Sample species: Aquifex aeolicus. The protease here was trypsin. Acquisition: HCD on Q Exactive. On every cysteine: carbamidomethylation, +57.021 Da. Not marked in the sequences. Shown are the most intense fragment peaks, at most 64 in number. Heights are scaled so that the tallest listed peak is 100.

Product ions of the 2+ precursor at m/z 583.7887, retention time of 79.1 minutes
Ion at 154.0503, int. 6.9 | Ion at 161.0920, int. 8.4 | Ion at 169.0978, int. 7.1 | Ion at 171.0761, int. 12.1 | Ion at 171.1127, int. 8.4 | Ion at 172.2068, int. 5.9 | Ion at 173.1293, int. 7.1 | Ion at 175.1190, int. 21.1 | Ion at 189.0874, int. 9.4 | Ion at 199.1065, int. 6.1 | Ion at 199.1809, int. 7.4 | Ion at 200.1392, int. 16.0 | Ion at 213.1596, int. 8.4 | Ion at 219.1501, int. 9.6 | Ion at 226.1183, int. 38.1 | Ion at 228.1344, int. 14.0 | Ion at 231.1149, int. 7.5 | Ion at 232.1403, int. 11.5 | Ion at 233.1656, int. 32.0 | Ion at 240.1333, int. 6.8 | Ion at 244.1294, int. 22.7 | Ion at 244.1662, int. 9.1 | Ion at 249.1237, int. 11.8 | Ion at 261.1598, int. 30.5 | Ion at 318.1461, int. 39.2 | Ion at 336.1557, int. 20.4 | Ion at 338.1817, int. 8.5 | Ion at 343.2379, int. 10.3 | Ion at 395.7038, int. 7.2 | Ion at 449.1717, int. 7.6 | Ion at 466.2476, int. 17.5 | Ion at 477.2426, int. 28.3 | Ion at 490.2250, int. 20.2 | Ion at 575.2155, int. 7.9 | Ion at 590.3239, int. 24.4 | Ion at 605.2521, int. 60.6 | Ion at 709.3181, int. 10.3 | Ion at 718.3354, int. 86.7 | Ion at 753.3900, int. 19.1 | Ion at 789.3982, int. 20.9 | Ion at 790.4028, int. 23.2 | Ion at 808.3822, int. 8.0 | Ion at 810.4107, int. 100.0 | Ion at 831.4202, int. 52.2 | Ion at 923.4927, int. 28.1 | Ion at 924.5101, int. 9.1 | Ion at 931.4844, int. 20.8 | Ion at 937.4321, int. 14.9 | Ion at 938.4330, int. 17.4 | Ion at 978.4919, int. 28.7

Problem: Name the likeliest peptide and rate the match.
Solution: STFLIDEEGR (99%)

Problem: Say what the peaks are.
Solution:
y(1)	175.1190
y(2)	232.1403
y(4)	490.2250
y(5)	605.2521
y(6)	718.3354
y(7)	831.4202
y(8)	978.4919
b(2)	189.0874
b(3)	336.1557
b(2)-H2O	171.0761
b(3)-H2O	318.1461
a(2)	161.0920

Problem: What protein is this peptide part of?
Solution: thioredoxin-dependent peroxiredoxin (aq_495, O66785), residues 124 to 133.

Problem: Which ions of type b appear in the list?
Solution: b2 and b3.

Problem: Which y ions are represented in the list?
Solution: y1, y2, y4, y5, y6, y7 and y8.